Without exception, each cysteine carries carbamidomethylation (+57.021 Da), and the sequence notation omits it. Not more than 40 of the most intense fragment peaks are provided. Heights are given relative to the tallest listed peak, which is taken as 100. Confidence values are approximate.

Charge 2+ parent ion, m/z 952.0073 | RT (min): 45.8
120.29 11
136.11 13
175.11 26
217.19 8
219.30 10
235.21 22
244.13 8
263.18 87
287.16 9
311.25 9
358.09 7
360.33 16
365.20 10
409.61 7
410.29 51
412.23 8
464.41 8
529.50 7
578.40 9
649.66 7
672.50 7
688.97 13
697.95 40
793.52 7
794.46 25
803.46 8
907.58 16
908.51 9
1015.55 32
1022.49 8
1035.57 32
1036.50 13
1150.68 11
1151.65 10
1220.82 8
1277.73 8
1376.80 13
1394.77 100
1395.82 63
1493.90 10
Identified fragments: 120.29 = Imm-F | 136.11 = Imm-Y | 175.11 = y1+ | 219.30 = a2+ | 410.29 = b3+ | 578.40 = y4+ | 649.66 = y10++ | 688.97 = y11-H2O++ | 697.95 = y11++ | 794.46 = y6+ | 907.58 = y7+ | 908.51 = y7+ M+1 | 1035.57 = y8+ | 1036.50 = y8+ M+1 | 1150.68 = y9+ | 1376.80 = y11-H2O+ | 1394.77 = y11+ | 1395.82 = y11+ M+1 | 1493.90 = y12+
Best match: VFYVPFDKLSEQFKR
How sure: 0.98
Chemical formula: C92H135N21O23
Monoisotopic mass: 1902.0040 Da
Error: -2.1 ppm
Measured neutral mass: 1902.000 Da
Residues whose order the peaks leave open: V1-Y3, S10-E11, Q12-K14

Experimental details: Digest: trypsin. Mass spectrometer Orbitrap Fusion, fragmentation HCD. MS2 resolution: low (0.5 m/z tolerance).